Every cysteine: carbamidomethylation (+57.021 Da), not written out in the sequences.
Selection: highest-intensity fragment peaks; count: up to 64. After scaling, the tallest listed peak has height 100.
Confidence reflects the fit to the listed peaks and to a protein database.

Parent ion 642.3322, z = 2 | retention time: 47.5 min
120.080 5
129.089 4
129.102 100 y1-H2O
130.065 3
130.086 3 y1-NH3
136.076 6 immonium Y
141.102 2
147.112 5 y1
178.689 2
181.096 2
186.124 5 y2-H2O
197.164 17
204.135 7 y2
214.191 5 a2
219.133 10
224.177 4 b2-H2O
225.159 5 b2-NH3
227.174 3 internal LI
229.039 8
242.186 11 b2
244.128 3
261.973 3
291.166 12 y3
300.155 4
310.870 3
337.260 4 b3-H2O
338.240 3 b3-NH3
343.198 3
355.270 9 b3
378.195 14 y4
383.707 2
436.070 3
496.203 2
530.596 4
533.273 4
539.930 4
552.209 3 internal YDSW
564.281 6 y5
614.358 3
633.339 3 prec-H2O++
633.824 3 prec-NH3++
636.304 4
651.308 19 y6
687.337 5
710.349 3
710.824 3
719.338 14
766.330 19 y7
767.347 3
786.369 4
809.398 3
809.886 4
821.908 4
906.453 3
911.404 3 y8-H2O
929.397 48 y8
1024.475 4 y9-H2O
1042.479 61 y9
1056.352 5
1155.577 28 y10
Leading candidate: KLIYDSWSSGK, near certain
Chemical formula: C59H90N14O18
Calculated monoisotopic mass: 1282.6558 Da
Explained intensity: 73%
Precursor neutral mass: 1282.650 Da

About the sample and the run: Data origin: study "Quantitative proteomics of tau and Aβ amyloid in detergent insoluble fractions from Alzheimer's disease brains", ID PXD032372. Species sampled: Homo sapiens. Conditions of this sample: material: frontal cortex; clinical group: Alzheimer's disease. The peptides come from proteins digested with Lys-N. The fragmentation method was HCD, and the measurements were made on Orbitrap Eclipse.